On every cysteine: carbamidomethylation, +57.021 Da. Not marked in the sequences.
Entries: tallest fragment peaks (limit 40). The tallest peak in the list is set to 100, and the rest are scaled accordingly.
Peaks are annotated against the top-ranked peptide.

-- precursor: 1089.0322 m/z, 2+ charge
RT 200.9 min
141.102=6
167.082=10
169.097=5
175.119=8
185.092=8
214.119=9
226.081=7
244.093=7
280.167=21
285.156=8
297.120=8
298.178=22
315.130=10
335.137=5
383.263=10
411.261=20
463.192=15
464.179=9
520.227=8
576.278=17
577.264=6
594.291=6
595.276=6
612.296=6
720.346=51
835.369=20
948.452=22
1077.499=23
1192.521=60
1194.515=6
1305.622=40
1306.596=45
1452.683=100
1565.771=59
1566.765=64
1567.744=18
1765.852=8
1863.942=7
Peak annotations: 1452.683 is y12; 1566.765 is y13 isotope; 1192.521 is y10; 1565.771 is y13; 720.346 is y6; 1305.622 is y11; 1077.499 is y9; 948.452 is y8; 298.178 is int PSI; 280.167 is int PSI-H2O; 835.369 is y7; 411.261 is int PSII; 167.082 is int PS-H2O; 315.130 is b3; 175.119 is y1; 185.092 is int PS; 520.227 is y4; 1765.852 is y15; 297.120 is b3-H2O; 244.093 is b2; 226.081 is b2-H2O; 594.291 is b6-H2O; 612.296 is b6; 595.276 is b6-NH3; 141.102 is int AP-CO; 169.097 is int AP
Sequences that fit:
  ENAPSIIFIDEIDSLCGQR (99%)
Elemental formula: C93H149N25O33S
Share of listed intensity explained: 80%
Cleavages seen: 13 of 18

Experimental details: The digesting enzyme was trypsin. Instrument of acquisition: Q Exactive.